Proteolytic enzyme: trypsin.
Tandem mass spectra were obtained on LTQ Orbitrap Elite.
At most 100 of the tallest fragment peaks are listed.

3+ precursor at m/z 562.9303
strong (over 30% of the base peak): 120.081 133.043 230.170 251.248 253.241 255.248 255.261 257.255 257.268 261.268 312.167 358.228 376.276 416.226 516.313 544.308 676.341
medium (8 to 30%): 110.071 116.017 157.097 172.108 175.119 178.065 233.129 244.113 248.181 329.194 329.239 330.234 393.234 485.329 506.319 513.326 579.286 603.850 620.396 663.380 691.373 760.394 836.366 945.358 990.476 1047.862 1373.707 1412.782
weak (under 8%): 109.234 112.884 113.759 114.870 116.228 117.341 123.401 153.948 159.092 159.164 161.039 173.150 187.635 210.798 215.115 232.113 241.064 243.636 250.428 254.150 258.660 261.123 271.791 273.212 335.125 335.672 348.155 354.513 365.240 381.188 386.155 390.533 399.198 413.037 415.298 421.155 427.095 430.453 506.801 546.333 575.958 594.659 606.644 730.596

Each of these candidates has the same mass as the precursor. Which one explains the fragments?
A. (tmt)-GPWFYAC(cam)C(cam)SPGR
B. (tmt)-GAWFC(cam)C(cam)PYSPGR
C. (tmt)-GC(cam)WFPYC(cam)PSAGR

B fits best.

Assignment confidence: 0.99
Explained peaks: 175.12 is y1+ +R, 329.19 is y3+ +PG, 416.23 is y4+ +S, 579.29 is y5+ +Y, 676.34 is y6+ +P, 836.37 is y7+ +C(cam), 358.23 is b2+ +(tmt)-GA, 544.31 is b3+ +W, 691.37 is b4+ +F, 215.12 is y2-NH3+, 312.17 is y3-NH3+, 399.20 is y4-NH3+, 330.23 is a2+, 516.31 is a3+, 663.38 is a4+, 348.16 is int(PYS), 421.16 is int(C(cam)PY), 120.08 is imm F, 133.04 is imm C(cam), 159.09 is imm W, 230.17 is whole tag